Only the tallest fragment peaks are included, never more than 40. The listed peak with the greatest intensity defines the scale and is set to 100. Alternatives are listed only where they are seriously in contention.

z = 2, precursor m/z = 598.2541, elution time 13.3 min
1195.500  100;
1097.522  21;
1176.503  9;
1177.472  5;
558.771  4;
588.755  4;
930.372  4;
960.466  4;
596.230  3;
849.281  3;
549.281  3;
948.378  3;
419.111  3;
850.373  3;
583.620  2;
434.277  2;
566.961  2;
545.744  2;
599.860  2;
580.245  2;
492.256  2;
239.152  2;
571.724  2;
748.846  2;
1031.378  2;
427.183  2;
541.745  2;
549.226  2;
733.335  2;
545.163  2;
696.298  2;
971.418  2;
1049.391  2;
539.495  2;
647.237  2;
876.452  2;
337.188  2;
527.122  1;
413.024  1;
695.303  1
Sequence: HNS(ph)VEDSVTK - 0.85 / other - 0.15
Mods: phosphorylation on S3
Calculated monoisotopic mass: 1194.4918 Da
Precursor mass error: +1.5 ppm
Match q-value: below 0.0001
Species: Homo sapiens
Explained peaks: 549.281: y5 | 419.111: b3 | 849.281: b7 | 1049.391: b9 | 960.466: y9-H3PO4 | 850.373: b8-H3PO4 | 1031.378: b9-H2O | 1195.500: prec

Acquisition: Sample species: Homo sapiens. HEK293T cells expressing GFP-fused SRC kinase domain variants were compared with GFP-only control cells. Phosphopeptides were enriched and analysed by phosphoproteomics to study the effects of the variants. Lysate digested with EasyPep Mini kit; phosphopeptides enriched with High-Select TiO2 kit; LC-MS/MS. Experimental condition: strain: HEK293T; material: cell lysate; extract: TiO2 phosphopeptide enrichment. The digest was prepared with trypsin.